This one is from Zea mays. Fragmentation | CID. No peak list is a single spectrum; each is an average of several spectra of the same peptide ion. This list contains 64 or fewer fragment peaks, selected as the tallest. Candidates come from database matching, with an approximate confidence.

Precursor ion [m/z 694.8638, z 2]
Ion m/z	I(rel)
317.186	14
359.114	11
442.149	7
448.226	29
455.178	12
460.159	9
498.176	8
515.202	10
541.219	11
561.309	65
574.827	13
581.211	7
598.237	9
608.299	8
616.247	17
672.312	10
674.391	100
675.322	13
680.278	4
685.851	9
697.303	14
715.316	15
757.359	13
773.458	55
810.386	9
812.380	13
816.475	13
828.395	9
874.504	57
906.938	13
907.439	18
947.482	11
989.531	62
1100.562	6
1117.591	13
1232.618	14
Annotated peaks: {"y3": 317.186, "DQD internal": 359.114, "y4": 448.226, "DQDT internal": 460.159, "b5-NH3": 498.176, "b5": 515.202, "y5": 561.309, "b6-H2O": 598.237, "y11-NH3^2": 608.299, "b6": 616.247, "y6": 674.391, "precursor-H2O^2": 685.851, "b7-H2O": 697.303, "b7": 715.316, "y7": 773.458, "b8-H2O": 810.386, "b8": 828.395, "y8": 874.504, "y9": 989.531, "y10-NH3": 1100.562, "y10": 1117.591, "y11": 1232.618}
Candidate: GVDQDTVILMAAR
Confidence: 0.99
Other contenders: none found
Calculated mass: 1387.7129 Da
Explained intensity: 77%
Cleavages seen: 9 of 12
Order taken from the database: G1-V2, A11-R13